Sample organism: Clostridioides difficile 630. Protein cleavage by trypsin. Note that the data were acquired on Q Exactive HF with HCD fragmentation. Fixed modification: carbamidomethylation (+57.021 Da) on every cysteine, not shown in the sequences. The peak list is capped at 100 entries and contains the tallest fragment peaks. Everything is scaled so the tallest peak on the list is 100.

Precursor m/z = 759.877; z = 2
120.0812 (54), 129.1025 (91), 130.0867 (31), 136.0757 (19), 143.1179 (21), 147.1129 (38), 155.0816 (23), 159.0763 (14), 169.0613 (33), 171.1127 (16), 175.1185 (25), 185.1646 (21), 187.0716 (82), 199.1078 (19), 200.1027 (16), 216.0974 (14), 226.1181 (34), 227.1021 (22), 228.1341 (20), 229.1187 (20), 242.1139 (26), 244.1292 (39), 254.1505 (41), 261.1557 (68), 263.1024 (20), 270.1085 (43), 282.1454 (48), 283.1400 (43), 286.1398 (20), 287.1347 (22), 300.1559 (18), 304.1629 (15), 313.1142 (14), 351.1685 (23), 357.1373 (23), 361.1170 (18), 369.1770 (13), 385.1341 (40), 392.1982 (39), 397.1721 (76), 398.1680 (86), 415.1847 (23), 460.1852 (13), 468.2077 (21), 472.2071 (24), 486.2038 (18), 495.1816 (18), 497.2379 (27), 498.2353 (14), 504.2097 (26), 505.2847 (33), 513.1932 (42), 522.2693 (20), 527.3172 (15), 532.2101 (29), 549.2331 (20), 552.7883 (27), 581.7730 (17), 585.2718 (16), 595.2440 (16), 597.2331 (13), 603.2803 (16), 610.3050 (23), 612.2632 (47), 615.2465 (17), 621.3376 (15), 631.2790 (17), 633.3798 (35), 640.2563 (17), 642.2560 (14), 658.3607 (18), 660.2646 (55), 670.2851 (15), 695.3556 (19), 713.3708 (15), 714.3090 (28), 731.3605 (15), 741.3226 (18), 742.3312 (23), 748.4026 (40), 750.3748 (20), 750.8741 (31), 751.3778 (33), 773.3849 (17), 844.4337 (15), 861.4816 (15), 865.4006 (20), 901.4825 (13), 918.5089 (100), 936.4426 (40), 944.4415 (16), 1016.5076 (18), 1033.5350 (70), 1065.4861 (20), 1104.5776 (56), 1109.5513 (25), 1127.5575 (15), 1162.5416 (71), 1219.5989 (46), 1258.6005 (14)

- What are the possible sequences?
  EGLDADGLDKLMNK
Est. probability: 0.99

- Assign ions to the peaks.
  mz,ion
129.1025,y1-H2O
130.0867,y1-NH3
143.1179,int. GL-CO
147.1129,y1
159.0763,a2
169.0613,b2-H2O
171.1127,int. GL
187.0716,b2
229.1187,int. LD
244.1292,y2-NH3
261.1557,y2
282.1454,b3-H2O
286.1398,int. GLD
300.1559,b3
392.1982,y3
397.1721,b4-H2O
415.1847,b4
468.2077,b5-H2O
505.2847,y4
552.7883,y10 2+
610.3050,y11 2+
633.3798,y5
640.2563,b7-H2O
695.3556,y13 2+
748.4026,y6
750.8741,parent-H2O 2+
751.3778,parent-H2O 2+ 13C
861.4816,y7
901.4825,y8-NH3
918.5089,y8
1016.5076,y9-NH3
1033.5350,y9
1104.5776,y10
1109.5513,b11-H2O
1127.5575,b11
1219.5989,y11
1258.6005,b12

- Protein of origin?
  Acetate kinase (ackA, Q18B36), residues 258 to 271.

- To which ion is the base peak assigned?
  mz=918.5089; ion=y8; description=the last 8 residues (GLDKLMNK), charge 1+